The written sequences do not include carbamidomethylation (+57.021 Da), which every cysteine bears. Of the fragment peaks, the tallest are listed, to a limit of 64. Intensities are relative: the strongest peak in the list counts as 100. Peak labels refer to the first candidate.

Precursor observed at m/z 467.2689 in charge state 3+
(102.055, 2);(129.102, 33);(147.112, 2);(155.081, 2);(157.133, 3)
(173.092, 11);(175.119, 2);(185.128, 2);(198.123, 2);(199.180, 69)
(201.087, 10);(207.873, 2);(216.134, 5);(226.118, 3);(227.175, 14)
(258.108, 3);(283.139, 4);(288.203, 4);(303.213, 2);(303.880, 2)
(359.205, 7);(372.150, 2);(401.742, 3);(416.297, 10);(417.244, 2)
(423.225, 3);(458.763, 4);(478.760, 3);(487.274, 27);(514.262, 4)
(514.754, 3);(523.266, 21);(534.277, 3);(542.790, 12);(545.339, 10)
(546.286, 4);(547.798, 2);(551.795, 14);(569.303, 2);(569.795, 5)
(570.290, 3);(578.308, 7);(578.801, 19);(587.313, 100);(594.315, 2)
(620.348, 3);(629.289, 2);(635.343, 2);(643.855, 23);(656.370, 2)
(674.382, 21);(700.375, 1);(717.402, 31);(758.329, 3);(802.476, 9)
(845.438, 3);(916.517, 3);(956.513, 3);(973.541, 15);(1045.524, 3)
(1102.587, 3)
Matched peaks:
m/z 102.055: imm. E
m/z 129.102: y(1)-18
m/z 147.112: y(1)
m/z 157.133: IA-28 internal
m/z 173.092: AE-28 internal
m/z 185.128: IA internal
m/z 199.180: a(2)
m/z 201.087: AE internal
m/z 227.175: b(2)
m/z 258.108: AEG internal
m/z 303.213: y(2)
m/z 372.150: AEGN internal
m/z 401.742: y(6)(2+)
m/z 416.297: y(3)
m/z 458.763: y(7)(2+)
m/z 478.760: y(8)-17(2+)
m/z 487.274: y(8)(2+)
m/z 542.790: y(9)-18(2+)
m/z 545.339: y(4)
m/z 551.795: y(9)(2+)
m/z 578.308: y(10)-18(2+)
m/z 578.801: y(10)-17(2+)
m/z 587.313: y(10)(2+)
m/z 635.343: y(11)-17(2+)
m/z 643.855: y(11)(2+)
m/z 656.370: y(5)-18
m/z 674.382: y(5)
m/z 802.476: y(6)
m/z 916.517: y(7)
m/z 956.513: y(8)-17
m/z 973.541: y(8)
m/z 1102.587: y(9)
Suggested sequence: LIAEGNKEELRK
Est. probability: 0.99
Also possible: nothing close
Chemical formula: C60H106N18O20
Monoisotopic mass: 1398.7831 Da
Share of listed intensity explained: 77%
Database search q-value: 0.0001
From protein: Phosphopentomutase (PGM2, Q96G03)
Position in protein: 38-49
Protein's organism: Homo sapiens

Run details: The sample under study is from Homo sapiens. Sample details: material: right atrium biopsy; clinical group: mitral valve regurgitation; fraction: 9. Digestion protease: trypsin. The spectra come from Q Exactive, and fragmentation was by HCD.